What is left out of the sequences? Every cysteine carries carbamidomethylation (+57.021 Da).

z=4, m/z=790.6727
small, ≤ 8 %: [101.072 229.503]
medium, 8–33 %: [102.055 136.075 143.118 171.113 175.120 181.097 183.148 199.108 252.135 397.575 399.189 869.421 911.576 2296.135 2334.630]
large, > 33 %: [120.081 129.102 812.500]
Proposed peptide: KVGSEDGERIENFYLIPTAEVPLTNIVR
Est. probability: 60%
Runners-up: anything else - 40%
Peak identities:
812.50 → y7
120.08 → F immonium
175.12 → y1
136.08 → Y immonium
181.10 → internal PT-H2O
171.11 → internal PT-CO
399.19 → internal PTAE
102.06 → E immonium
911.58 → y8
199.11 → internal PT
869.42 → b15++

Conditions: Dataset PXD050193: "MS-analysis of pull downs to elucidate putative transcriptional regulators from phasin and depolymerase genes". The sample is from Cupriavidus necator H16. Sample conditions: strain: Re2058/pCB113 (derived from H16); material: promoter pull-down eluate from crude protein extract; medium: mineral salts medium with canola oil and urea; treatment: promoter DNA pull-down. Protease: trypsin. Instrument | Q Exactive HF. The software merged each recognised isotope cluster into one peak at charge 1.